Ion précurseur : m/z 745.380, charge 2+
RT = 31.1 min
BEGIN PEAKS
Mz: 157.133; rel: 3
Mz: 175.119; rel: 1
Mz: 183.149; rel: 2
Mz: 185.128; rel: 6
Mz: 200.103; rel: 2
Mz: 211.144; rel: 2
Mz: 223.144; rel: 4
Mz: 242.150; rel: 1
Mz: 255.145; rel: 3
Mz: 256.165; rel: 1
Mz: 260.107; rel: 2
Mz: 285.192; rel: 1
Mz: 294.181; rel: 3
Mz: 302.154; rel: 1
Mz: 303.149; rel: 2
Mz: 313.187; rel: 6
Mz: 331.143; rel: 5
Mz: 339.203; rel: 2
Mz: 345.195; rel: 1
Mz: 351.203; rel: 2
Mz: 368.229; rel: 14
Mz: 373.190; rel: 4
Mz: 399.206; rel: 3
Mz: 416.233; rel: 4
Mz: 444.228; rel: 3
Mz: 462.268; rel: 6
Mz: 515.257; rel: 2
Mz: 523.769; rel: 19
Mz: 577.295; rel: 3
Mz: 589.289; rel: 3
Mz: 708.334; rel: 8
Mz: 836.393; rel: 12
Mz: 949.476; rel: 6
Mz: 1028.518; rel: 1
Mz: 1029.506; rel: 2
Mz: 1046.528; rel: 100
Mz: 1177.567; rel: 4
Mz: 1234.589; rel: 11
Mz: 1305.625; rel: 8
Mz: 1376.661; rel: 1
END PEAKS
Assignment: LAAGMPLQMDSTVR (prob. 99%)
Modifications: none; Formula: C62H108N18O20S2; Calculated monoisotopic mass: 1488.7429 Da; Bonds covered: 11 of 13; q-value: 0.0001; Residues the ladder does not order: S11-V13
Matched peaks: 175.119 y1 +R, 462.268 y4 +STV, 577.295 y5 +D, 708.334 y6 +M, 836.393 y7 +Q, 949.476 y8 +L, 1046.528 y9 +P, 523.769 y9^2+, 1177.567 y10 +M, 589.289 y10^2+, 1234.589 y11 +G, 1305.625 y12 +A, 1376.661 y13 +A, 185.128 b2 +LA, 256.165 b3 +A, 313.187 b4 +G, 444.228 b5 +M, 1028.518 y9-H2O, 1029.506 y9-NH3, 515.257 y9-NH3^2+, 157.133 a2, 285.192 a4, 416.233 a5, 183.149 internal PL-CO, 200.103 internal AAG, 211.144 internal PL, 242.150 internal LQ, 260.107 internal QM, 331.143 internal AAGM, 339.203 internal PLQ, 373.190 internal LQM, 399.206 internal GMPL

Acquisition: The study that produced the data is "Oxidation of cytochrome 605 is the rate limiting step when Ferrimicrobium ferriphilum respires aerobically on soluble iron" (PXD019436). Derived from Ferrimicrobium acidiphilum DSM 19497. Conditions of this sample: run type: fraction series; strain: DSM 19497; material: cells; fraction: basic reverse phase fraction 11. Enzymatic digestion was performed using trypsin. Fragmentation by HCD; spectra measured on Orbitrap Fusion.